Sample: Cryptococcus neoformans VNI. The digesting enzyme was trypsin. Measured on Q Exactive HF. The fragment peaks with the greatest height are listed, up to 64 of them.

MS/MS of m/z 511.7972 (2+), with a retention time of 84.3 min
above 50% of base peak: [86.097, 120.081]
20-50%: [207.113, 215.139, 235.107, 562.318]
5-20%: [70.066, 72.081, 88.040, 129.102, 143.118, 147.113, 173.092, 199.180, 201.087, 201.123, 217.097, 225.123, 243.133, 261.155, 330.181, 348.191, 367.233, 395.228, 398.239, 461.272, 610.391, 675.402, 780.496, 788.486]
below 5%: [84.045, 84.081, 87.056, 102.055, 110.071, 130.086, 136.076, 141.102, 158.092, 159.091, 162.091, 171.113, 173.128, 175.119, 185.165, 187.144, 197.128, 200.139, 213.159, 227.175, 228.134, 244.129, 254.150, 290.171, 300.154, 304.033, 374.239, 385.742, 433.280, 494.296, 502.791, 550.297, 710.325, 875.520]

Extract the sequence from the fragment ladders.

Given a precursor m/z of 511.7972 and a charge of 2+, the neutral mass equals 1021.580 Da.

Series: y; read from: C-terminus; start: water plus a proton (19.018):
y1 147.113: +128.095 = K
y2 261.155: +114.042 = N
y3 374.239: +113.084 = L/I
y 675.402: +301.163 = an unassigned stretch
y 788.486: +113.084 = L/I
y 875.520: +87.034 = S
Gap between the last y ion and the whole peptide (MH+): 147.07 = F

b series | from N-terminus | start H+ (1.007):
b2 235.107: +234.100 = tentatively A + Y, or F + S, or H + P, order unknown
b3 348.191: +113.084 = L/I
b4 461.272: +113.081 = L/I
b5 562.318: +101.046 = T

Between the cleavages of b 562.318 and y 374.239, by the precursor mass: 87.04 = S

FSLLTSLNK matches; calculated mass 1021.581 Da. The steps do not tell L from I, so the letters chosen there are not shown by the ladders.

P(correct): 0.99
Assigned peaks:
147.11	y1
261.16	y2
374.24	y3
675.40	y6
788.49	y7
875.52	y8
235.11	b2
348.19	b3
461.27	b4
562.32	b5
129.10	y1-H2O
130.09	y1-NH3
244.13	y2-NH3
385.74	y7-H2O²⁺
217.10	b2-H2O
330.18	b3-H2O
207.11	a2
433.28	a4
502.79	prec-H2O²⁺
173.13	int SL-CO
187.14	int LT-CO
197.13	int LT-H2O
199.18	int LL-CO
200.14	int LN-CO
201.12	int SL
215.14	int LT
227.18	int LL
228.13	int LN
84.08	imm K-NH3
86.10	imm L/I
87.06	imm N
120.08	imm F
Probably co-isolated: ELGLVLPGPK, 2+, precursor 511.82. Ions: b2 243.13, b3 300.15, y4 398.24, y6 610.39, y8 780.50